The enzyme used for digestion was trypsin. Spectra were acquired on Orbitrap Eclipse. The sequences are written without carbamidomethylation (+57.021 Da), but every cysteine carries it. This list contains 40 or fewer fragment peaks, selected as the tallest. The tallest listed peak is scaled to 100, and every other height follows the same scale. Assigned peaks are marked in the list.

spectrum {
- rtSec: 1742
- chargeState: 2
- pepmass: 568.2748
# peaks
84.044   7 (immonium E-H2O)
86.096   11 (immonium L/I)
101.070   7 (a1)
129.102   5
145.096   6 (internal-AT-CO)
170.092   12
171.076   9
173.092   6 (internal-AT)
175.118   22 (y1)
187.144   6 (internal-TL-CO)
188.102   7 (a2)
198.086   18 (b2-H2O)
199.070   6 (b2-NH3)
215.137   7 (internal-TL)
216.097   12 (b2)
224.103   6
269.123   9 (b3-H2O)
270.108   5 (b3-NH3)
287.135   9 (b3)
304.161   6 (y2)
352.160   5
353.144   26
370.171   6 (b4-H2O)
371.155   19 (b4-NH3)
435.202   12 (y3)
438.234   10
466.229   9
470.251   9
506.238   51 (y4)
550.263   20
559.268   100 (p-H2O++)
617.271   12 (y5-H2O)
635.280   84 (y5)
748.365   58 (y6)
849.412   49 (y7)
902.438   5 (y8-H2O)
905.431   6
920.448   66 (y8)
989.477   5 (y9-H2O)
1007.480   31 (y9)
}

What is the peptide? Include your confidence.
QSATLEAMER, probability 99%